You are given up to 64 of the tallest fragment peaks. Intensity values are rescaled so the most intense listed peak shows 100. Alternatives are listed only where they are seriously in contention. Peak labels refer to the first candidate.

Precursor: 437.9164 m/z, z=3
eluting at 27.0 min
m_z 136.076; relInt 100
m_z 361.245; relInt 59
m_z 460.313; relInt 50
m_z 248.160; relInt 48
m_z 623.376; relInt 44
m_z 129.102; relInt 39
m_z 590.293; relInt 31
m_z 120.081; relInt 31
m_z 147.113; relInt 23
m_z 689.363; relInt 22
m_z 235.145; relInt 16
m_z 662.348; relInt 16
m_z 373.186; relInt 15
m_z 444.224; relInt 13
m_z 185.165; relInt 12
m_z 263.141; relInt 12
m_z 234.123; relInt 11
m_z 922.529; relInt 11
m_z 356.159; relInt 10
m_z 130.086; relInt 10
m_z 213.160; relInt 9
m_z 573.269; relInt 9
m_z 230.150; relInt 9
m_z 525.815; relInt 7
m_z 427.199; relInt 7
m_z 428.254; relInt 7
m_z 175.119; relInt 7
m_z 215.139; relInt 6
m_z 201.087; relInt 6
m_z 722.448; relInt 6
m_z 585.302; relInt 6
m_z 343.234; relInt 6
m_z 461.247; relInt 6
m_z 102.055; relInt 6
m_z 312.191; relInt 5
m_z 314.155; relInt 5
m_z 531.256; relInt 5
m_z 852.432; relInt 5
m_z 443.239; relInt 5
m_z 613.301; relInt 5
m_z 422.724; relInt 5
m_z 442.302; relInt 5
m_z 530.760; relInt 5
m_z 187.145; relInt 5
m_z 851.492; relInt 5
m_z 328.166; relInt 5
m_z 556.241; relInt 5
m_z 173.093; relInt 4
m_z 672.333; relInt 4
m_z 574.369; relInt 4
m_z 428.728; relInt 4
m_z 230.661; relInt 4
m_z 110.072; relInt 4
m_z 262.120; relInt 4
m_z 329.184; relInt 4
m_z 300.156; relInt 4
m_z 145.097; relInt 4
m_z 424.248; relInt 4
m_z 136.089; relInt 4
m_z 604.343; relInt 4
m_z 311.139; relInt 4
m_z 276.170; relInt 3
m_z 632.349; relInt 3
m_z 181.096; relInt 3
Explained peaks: 147.113 y1, 248.160 y2, 361.245 y3, 460.313 y4, 230.661 y4^2+, 623.376 y5, 312.191 y5^2+, 722.448 y6, 851.492 y7, 922.529 y8, 525.815 y9^2+, 262.120 b2, 461.247 b4, 590.293 b5, 689.363 b6, 852.432 b7, 129.102 y1-H2O, 130.086 y1-NH3, 230.150 y2-H2O, 343.234 y3-H2O, 442.302 y4-H2O, 373.186 b3-NH3, 443.239 b4-H2O, 444.224 b4-NH3, 573.269 b5-NH3, 672.333 b6-NH3, 234.123 a2, 173.093 int(AE-CO), 185.165 int(VL-CO), 187.145 int(LT-CO), 201.087 int(AE), 213.160 int(VL), 215.139 int(LT), 235.145 int(VY-CO), 263.141 int(VY), 276.170 int(FK), 300.156 int(AEV), 329.184 int(KAE), 428.254 int(KAEV), 102.055 E immonium, 120.081 F immonium, 136.076 Y immonium
Top candidate: NFKAEVYVLTK
Estimated probability: 99%
Next best: none in contention
Modifications: none
Chemical formula: C62H98N14O17
Precursor mass error: +3.0 ppm
Explained intensity: 85%
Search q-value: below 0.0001
Source protein: Elongation factor Tu (tuf, B2UQY9)
Observed mass: 1310.727 Da
Order not shown by the fragments: N1-F2

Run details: This one is from Akkermansia muciniphila ATCC BAA-835. Recorded for this sample: strain: MucT (ATCC BAA-835); material: cells; medium: basal medium; treatment: vehicle control; time: 12 h. For digestion, trypsin was used. The spectra come from Orbitrap Exploris 480, and fragmentation was by HCD.